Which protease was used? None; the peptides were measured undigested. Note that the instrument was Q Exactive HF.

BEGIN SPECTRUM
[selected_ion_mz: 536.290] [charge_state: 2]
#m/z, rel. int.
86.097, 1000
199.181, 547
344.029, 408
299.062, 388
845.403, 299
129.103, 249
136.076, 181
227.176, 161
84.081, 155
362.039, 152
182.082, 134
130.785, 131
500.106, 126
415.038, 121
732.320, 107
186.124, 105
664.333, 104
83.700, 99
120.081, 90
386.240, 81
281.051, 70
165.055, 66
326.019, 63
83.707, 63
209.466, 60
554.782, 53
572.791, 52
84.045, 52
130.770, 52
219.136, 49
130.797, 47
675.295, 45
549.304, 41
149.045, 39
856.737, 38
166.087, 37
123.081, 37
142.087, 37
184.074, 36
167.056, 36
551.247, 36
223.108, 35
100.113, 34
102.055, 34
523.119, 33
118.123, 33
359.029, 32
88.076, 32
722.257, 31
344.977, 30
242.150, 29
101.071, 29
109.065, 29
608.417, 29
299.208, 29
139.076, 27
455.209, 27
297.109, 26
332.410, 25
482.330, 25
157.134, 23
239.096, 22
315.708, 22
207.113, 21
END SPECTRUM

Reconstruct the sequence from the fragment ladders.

With a charge of 2+, the precursor at m/z 536.290 amounts to 1070.565 Da as a neutral molecule.

y ladder, starting at 19.018 for water plus a proton, read from the C-terminus:
y1 182.082: +163.064 = Y
y2 297.109: +115.027 = D
y ion 675.295: +378.186 = residues not identified by this step
y ion 732.320: +57.025 = G
y ion 845.403: +113.083 = L/I
From: last y ion; to: whole peptide (MH+); difference: 226.17 = a gap consistent with L/I + L/I

What the steps support is (226.17 Da)LG(378.186 Da)DY; they leave the rest open. I and L are not distinguished.

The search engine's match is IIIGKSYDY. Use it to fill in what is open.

226.17 Da is II, whose residues add up to 226.168.
378.186 Da is KSY, whose residues add up to 378.190.
Total: 1070.565 Da calculated, 1070.565 Da from the precursor.

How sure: very high, 99%
Marked peaks:
mz,ion
84.081,imm K-NH3
86.097,imm L/I
136.076,imm Y
182.082,y1
199.181,a2
227.176,b2
297.109,y2
299.208,int(IGK)
386.240,int(IGKS)
675.295,y5
732.320,y6
845.403,y7